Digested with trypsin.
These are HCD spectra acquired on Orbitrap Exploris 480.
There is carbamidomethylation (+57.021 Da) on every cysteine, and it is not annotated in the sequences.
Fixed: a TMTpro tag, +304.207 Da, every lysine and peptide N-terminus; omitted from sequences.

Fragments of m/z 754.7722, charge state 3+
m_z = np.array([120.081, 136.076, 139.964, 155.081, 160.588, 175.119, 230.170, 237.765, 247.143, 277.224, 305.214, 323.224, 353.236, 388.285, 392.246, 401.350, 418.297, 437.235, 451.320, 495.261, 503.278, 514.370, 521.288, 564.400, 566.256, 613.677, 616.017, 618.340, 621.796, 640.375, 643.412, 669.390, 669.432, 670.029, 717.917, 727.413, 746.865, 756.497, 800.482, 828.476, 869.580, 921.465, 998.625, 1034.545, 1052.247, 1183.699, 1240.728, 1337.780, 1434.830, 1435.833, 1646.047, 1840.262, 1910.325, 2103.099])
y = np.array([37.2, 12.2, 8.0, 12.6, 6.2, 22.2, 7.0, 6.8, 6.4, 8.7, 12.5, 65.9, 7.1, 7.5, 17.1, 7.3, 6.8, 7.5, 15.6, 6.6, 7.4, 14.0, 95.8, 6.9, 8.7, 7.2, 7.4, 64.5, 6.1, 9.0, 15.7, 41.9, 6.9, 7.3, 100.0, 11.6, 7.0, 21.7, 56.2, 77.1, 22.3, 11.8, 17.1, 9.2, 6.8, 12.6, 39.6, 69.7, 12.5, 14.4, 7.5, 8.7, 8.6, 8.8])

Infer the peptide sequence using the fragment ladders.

The precursor ion at m/z 754.7722 carries charge 3+, so its neutral mass is 2261.295 Da.

y series read C-terminus first; origin at water plus a proton (19.018):
y1 175.119: +156.101 = R
y ion 514.370: +339.251 = an unassigned stretch
y ion 643.412: +129.042 = E
y ion 756.497: +113.085 = L/I
y ion 869.580: +113.083 = L/I
y ion 998.625: +129.045 = E
y ion 1183.699: +185.074 = a gap that could be A + N, or G + Q
y ion 1240.728: +57.029 = G
y ion 1337.780: +97.052 = P
y ion 1434.830: +97.050 = P
Last y ion to MH+: 827.47 = an unassigned stretch

Reading from the N-terminal end, the b series starts at a proton (1.007):
b1 392.246: +391.239 = S with the terminal +304.21
b2 521.288: +129.042 = E
b3 618.340: +97.052 = P
b5 828.476: +210.136 = a gap that could be L/I + P

Putting the steps together: SEP{210.136}PPG{185.074}ELLE{339.251}R. This is not a full sequence. L is written for L/I.

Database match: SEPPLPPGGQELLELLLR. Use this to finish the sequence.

210.136: PL, 210.137 by calculation
185.074: GQ, 185.080 by calculation
339.251: LLL, 339.252 by calculation
Peptide mass: 2261.296 Da (calculated).

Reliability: confident, 99%
Fragment matches: [(717.917, "y13++"), (521.288, "b2"), (828.476, "b5"), (1337.780, "y12"), (618.340, "b3"), (800.482, "a5"), (669.390, "y12++"), (1240.728, "y11"), (869.580, "y7"), (175.119, "y1"), (756.497, "y6"), (998.625, "y8"), (392.246, "b1"), (643.412, "y5"), (1435.833, "y13 isotope"), (514.370, "y4"), (1183.699, "y10"), (155.081, "int(PG)"), (305.214, "intact tag"), (1434.830, "y13"), (566.256, "int(PPGGQE)"), (437.235, "int(EPPL)"), (503.278, "b2-H2O")]